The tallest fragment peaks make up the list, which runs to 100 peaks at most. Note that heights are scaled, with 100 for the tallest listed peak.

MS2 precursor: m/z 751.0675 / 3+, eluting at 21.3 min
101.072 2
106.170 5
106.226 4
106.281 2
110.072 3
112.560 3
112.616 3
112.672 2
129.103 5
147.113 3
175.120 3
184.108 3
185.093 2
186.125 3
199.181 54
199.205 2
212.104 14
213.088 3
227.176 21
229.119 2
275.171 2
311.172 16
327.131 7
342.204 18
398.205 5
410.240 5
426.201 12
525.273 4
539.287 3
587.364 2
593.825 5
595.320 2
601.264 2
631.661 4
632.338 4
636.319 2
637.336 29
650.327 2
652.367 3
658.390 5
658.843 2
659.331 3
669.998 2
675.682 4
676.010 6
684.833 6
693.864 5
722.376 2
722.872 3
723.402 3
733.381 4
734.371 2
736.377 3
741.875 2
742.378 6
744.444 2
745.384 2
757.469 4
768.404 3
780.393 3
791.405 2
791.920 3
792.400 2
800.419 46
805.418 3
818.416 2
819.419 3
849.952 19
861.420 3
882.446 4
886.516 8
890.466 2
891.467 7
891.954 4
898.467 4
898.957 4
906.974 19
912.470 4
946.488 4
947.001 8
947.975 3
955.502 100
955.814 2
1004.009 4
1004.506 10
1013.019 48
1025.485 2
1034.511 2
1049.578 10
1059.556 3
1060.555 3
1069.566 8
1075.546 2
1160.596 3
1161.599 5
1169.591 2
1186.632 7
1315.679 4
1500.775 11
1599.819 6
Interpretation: ILDPNVVGQEHYEVARGVQK
Reliability: almost certain, 99%
Modifications: none | Molecular formula: C99H159N29O31 | Mass error: +2.2 ppm | Protein match: ATP synthase subunit beta (atpD, A0A1M6HP77) | Residues: 346-365 | Order taken from the database: V14-A15, R16-V18
Annotated peaks: 147.11 is y1 +K, 275.17 is y2 +Q, 587.36 is y5 +RGV, 757.47 is y7 +VA, 886.52 is y8 +E, 1049.58 is y9 +Y, 1186.63 is y10 +H, 593.83 is y10(2+), 1315.68 is y11 +E, 722.38 is y12(2+) +Q, 1500.78 is y13 +G, 1599.82 is y14 +V, 800.42 is y14(2+), 849.95 is y15(2+) +V, 906.97 is y16(2+) +N, 955.50 is y17(2+) +P, 637.34 is y17(3+), 1013.02 is y18(2+) +D, 675.68 is y18(3+), 1069.57 is y19(2+) +L, 227.18 is b2 +IL, 342.20 is b3 +D, 652.37 is b6 +PNV, 129.10 is y1-H2O, 741.88 is y13-H2O(2+), 742.38 is y13-NH3(2+), 791.41 is y14-H2O(2+), 898.47 is y16-NH3(2+), 946.49 is y17-H2O(2+), 947.00 is y17-NH3(2+), 1004.01 is y18-H2O(2+), 1004.51 is y18-NH3(2+), 1060.56 is y19-H2O(2+), 199.18 is a2, 745.38 is precursor-NH3(3+), 184.11 is int PN-CO, 185.09 is int DP-CO, 212.10 is int PN, 213.09 is int DP, 229.12 is int LD, 311.17 is int PNV, 327.13 is int DPN, 410.24 is int PNVV, 426.20 is int DPNV, 595.32 is int PNVVGQ, 101.07 is Q immonium, 110.07 is H immonium, 676.01 is y18(3+) isotope, 722.87 is y12(2+) isotope

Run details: Species of origin: Desulfofundulus sp. TPOSR. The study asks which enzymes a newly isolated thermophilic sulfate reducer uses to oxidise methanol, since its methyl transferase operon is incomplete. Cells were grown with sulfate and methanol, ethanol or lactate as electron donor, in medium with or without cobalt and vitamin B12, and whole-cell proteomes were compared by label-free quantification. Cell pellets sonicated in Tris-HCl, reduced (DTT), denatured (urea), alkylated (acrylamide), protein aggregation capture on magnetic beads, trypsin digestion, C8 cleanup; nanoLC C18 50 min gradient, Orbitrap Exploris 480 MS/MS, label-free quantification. Recorded for this sample: strain: TPOSR (DSM 110707); genome: GCF_011393055.1; material: cells; treatment: lactate (20 mM) as electron donor; time: mid-exponential phase. Peptides were generated by digestion with trypsin. Precursors were fragmented using HCD; instrument: Orbitrap Exploris 480.